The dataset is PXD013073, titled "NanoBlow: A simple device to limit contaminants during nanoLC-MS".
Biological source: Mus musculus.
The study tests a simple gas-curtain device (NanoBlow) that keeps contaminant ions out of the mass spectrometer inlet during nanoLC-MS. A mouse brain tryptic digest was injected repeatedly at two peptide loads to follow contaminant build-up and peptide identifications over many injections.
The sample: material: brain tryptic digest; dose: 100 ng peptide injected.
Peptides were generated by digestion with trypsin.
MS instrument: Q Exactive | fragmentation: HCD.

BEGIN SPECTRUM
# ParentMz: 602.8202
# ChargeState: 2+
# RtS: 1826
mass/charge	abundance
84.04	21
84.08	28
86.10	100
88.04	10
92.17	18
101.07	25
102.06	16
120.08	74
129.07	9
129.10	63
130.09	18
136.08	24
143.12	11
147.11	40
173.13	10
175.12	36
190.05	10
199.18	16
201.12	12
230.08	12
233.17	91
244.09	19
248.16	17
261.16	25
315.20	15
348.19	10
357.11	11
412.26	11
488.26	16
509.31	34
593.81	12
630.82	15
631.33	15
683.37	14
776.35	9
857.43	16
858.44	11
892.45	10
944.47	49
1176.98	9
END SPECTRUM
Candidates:
1) LFSSSSSPPPAK [secure]
Calculated monoisotopic mass: 1203.6136 Da | Order taken from the database: L1-F2, P10-A11
Labelled peaks: imm. L/I (86.10) | a2 (233.17) | imm. F (120.08) | y1-H2O (129.10) | y10 (944.47) | y1 (147.11) | y5 (509.31) | imm. K-NH3 (84.08) | b2 (261.16) | y1-NH3 (130.09) | y9 (857.43) | y3 (315.20) | y7 (683.37) | y2-NH3 (201.12) | parent-H2O^2+ (593.81) | y4 (412.26) | b3 (348.19)